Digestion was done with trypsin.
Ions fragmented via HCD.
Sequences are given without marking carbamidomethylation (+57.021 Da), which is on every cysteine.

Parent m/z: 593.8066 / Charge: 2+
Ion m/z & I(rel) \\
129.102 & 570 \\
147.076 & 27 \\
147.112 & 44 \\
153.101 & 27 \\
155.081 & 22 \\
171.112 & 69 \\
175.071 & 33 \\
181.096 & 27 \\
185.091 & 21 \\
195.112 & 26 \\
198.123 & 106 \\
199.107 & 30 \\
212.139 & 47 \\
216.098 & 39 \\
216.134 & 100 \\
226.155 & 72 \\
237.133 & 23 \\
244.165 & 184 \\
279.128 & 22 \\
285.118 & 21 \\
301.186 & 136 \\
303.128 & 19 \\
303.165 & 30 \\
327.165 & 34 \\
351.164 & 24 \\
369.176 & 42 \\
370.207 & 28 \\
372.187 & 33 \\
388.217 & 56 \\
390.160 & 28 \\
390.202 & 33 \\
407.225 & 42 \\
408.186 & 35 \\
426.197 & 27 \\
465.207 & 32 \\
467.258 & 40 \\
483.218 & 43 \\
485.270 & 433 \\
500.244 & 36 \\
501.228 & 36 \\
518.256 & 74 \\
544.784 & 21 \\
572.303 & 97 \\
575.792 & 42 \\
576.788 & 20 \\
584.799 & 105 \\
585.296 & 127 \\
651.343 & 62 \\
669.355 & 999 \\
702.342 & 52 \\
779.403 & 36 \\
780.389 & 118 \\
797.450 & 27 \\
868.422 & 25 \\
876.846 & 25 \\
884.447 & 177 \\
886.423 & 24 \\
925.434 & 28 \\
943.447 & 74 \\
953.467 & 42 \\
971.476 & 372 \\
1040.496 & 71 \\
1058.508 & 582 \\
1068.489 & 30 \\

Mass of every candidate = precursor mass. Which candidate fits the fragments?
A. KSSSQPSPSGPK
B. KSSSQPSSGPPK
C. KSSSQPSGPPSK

The peptide is KSSSQPSPSGPK (A). How many b and y ions match? 18 for A, 15 for B and 14 for C.

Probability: 99%
What each peak is: 147.112 (y1 +K) | 244.165 (y2 +P) | 301.186 (y3 +G) | 388.217 (y4 +S) | 485.270 (y5 +P) | 572.303 (y6 +S) | 669.355 (y7 +P) | 884.447 (y9 +SQ) | 971.476 (y10 +S) | 1058.508 (y11 +S) | 216.134 (b2 +KS) | 303.165 (b3 +S) | 390.202 (b4 +S) | 518.256 (b5 +Q) | 702.342 (b7 +PS) | 886.423 (b9 +PS) | 943.447 (b10 +G) | 1040.496 (b11 +P) | 129.102 (y1-H2O) | 226.155 (y2-H2O) | 370.207 (y4-H2O) | 467.258 (y5-H2O) | 651.343 (y7-H2O) | 779.403 (y8-H2O) | 780.389 (y8-NH3) | 953.467 (y10-H2O) | 198.123 (b2-H2O) | 199.107 (b2-NH3) | 372.187 (b4-H2O) | 500.244 (b5-H2O) | 501.228 (b5-NH3) | 868.422 (b9-H2O) | 925.434 (b10-H2O) | 584.799 (prec-H2O^2+) | 585.296 (prec-NH3^2+) | 147.076 (internal-SS-CO) | 155.081 (internal-GP) | 175.071 (internal-SS) | 185.091 (internal-PS) | 216.098 (internal-SQ) | 285.118 (internal-SSQ-H2O) | 303.128 (internal-SSQ) | 369.176 (internal-PSPS) | 390.160 (internal-SSSQ) | 426.197 (internal-PSPSG)